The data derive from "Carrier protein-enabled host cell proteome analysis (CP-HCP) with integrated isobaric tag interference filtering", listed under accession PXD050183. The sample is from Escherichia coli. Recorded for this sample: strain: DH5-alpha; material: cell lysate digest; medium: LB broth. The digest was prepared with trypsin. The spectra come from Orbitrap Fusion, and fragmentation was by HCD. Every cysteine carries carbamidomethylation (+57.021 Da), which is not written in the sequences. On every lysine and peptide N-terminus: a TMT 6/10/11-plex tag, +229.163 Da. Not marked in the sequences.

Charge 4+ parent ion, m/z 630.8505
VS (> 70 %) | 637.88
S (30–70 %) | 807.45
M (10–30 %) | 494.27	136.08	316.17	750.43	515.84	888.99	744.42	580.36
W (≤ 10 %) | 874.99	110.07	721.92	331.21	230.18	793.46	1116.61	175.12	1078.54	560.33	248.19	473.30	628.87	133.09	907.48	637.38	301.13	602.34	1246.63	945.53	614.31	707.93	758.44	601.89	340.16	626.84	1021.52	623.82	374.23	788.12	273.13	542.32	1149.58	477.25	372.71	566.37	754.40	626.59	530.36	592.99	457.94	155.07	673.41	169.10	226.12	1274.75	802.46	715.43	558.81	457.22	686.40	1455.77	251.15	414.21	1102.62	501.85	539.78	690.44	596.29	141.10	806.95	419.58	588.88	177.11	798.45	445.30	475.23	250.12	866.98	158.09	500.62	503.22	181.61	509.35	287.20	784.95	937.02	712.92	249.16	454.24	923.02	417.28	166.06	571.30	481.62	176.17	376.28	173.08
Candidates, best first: {"GSVSLKEDPAGNYIHYGVR": "99%"}
Elemental formula: C107[13C]8H180N28[15N]2O33
Calculated mass: 2519.3538 Da
Mass error: +7.6 ppm
Explained intensity: 79%
Cleavages seen: 16 of 18
Protein: Transketolase 2 (tktB, P33570)
Position in protein: 391-409
Protein's organism: Escherichia coli
Residues the ladder does not order: G1-S2, G17-V18
Assignments: 175.12 y1+ | 331.21 y3+ | 494.27 y4+ | 316.17 y5++ | 744.42 y6+ | 372.71 y6++ | 907.48 y7+ | 454.24 y7++ | 1021.52 y8+ | 1078.54 y9+ | 539.78 y9++ | 1149.58 y10+ | 1246.63 y11+ | 623.82 y11++ | 374.23 b2+ | 473.30 b3+ | 560.33 b4+ | 673.41 b5+ | 515.84 b6++ | 580.36 b7++ | 1274.75 b8+ | 637.88 b8++ | 686.40 b9++ | 721.92 b10++ | 750.43 b11++ | 807.45 b12++ | 888.99 b13++ | 945.53 b14++ | 158.09 y1-NH3+ | 477.25 y4-NH3+ | 614.31 y5-NH3+ | 542.32 b4-H2O+ | 628.87 b8-H2O++ | 712.92 b10-H2O++ | 798.45 b12-H2O++ | 937.02 b14-NH3++ | 445.30 a3+ | 626.59 prec-NH3++++ | 141.10 internal PA-CO | 169.10 internal PA | 226.12 internal PAG | 251.15 internal IH | 273.13 internal HY-CO | 301.13 internal HY | 340.16 internal PAGN | 414.21 internal YIH | 457.22 internal HYGV | 503.22 internal PAGNY | 602.34 internal KED | 715.43 internal LKED | 110.07 imm. H | 136.08 imm. Y | 626.84 prec-NH3++++ isotope